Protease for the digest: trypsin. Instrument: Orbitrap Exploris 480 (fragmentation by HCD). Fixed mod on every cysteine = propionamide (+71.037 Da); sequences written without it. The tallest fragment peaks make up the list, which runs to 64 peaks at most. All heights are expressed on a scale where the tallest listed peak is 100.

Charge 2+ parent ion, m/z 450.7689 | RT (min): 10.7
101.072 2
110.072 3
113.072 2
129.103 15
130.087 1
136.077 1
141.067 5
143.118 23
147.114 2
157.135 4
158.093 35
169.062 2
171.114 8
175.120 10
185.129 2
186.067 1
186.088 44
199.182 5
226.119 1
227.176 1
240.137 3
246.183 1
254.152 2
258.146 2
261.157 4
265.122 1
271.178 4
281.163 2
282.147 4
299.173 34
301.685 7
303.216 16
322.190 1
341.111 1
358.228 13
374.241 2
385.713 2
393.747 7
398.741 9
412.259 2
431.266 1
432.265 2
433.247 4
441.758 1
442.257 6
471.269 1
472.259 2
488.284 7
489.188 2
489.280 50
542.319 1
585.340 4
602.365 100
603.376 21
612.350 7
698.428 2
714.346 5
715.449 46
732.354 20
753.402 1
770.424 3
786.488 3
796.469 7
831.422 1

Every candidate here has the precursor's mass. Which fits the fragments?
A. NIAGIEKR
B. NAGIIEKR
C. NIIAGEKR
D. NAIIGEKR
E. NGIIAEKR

The peptide is NAIIGEKR (D). b and y ions with a match: 8 for A, 8 for B, 7 for C, 12 for D and 5 for E.

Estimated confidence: 0.99
Interpreted peaks:
143.118  internal IG-CO
157.135  internal AI-CO
158.093  a2
169.062  b2-NH3
171.114  internal IG
175.120  y1
185.129  internal AI
186.088  b2
199.182  internal II-CO
227.176  internal II
240.137  internal EK-H2O
258.146  internal EK
271.178  a3
281.163  b3-H2O
282.147  b3-NH3
299.173  b3
301.685  y5²⁺
303.216  y2
358.228  y6²⁺
393.747  y7²⁺
412.259  b4
442.257  p-NH3²⁺
471.269  y4-H2O
489.280  y4
585.340  y5-NH3
602.365  y5
698.428  y6-NH3
715.449  y6
786.488  y7